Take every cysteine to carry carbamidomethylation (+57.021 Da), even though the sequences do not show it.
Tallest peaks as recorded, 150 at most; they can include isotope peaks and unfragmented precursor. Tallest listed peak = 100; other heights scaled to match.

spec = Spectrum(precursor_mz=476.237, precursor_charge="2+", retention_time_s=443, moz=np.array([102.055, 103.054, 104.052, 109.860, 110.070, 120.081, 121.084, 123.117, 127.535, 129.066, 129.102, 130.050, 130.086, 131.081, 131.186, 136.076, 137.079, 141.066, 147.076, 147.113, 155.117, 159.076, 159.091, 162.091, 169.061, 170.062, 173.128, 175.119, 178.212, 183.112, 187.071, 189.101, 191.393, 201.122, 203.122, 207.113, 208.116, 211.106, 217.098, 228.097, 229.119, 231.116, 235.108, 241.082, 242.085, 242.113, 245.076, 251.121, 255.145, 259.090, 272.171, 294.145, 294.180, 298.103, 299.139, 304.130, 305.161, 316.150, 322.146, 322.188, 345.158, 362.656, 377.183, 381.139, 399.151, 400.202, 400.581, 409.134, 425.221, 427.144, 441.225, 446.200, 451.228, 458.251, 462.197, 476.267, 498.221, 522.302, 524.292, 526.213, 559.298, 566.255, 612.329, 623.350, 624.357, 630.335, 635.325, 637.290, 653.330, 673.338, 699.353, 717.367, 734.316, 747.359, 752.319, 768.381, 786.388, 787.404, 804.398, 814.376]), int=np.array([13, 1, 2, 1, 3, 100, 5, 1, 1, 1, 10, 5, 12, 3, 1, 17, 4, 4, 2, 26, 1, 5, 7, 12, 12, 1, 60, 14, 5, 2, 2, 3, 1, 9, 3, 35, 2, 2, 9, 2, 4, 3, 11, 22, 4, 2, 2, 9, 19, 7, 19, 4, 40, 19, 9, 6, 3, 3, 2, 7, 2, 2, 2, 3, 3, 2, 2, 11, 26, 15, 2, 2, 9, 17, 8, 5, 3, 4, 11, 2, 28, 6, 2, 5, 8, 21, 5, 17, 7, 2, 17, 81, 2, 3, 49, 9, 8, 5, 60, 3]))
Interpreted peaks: immonium F 120.081, immonium F M+1 121.084, internal SA-CO 131.081, internal SA-H2O 141.066, internal SA 159.076, immonium W 159.091, y(1) 175.119, a(2) 207.113, a(2) M+1 208.116, b(2)-H2O 217.098, b(2) 235.108, y(2)-NH3 255.145, y(2) 272.171, a(3) 294.145, b(3)-H2O 304.130, y(3)-NH3 441.225, internal SATW 446.200, y(3) 458.251, y(4) 559.298, y(5)-H2O 612.329, y(5) 630.335, y(6)-H2O 699.353, y(6) 717.367, y(7)-H2O 786.388, y(7) 804.398
ID: FSSATWPR, 99%
Share of listed intensity explained: 45%
Bond coverage: 7 of 7
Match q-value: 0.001
Observed mass: 950.459 Da

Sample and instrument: The sample: material: cells. Protease for the digest: trypsin. Instrument: Orbitrap Fusion Lumos.